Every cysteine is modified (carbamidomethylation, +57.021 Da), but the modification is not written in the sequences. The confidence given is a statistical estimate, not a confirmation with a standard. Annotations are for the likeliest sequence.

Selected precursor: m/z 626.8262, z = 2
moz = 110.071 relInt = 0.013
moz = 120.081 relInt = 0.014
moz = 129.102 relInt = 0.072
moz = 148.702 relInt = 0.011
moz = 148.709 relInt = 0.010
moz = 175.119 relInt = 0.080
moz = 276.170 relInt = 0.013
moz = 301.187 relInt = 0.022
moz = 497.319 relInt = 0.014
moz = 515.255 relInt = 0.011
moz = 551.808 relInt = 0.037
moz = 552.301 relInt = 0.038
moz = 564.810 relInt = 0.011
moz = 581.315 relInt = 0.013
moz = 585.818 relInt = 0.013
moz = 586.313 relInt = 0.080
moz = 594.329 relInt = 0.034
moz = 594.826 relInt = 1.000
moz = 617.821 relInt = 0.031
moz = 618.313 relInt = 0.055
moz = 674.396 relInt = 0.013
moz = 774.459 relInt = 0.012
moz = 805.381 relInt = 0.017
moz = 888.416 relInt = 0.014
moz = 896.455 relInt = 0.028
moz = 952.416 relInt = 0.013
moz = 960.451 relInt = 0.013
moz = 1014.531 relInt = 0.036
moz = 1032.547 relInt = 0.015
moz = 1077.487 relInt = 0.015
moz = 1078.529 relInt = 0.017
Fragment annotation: 175.119 y1 +R, 276.170 b2 +FK, 674.396 b5 +LRE, 1078.529 b8 +QM(+15.99)E, 515.255 y4-CH4SO, 960.451 y7-NH3, 1014.531 b8-CH4SO, 594.826 precursor-CH4SO(2+), 617.821 precursor-H2O(2+), 618.313 precursor-NH3(2+), 120.081 imm(F)
Proposed sequence: FKLREQM(+15.99)ER - 0.90
Calculated monoisotopic mass: 1251.6394 Da
Precursor mass error: -1.2 ppm
Intensity explained: 73%
Bond coverage: 3 of 8
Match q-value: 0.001
Organism: Homo sapiens
Precursor neutral mass: 1251.638 Da
Residues whose order the peaks leave open: F1-K2, L3-E5, Q6-E8

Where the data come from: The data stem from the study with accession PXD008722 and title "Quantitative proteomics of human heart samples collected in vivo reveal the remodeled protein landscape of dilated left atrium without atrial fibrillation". Organism(s): Homo sapiens. Recorded for this sample: material: right atrium biopsy; clinical group: mitral valve regurgitation; fraction: 12. Proteolytic enzyme: trypsin. Recorded with HCD fragmentation (instrument: Q Exactive).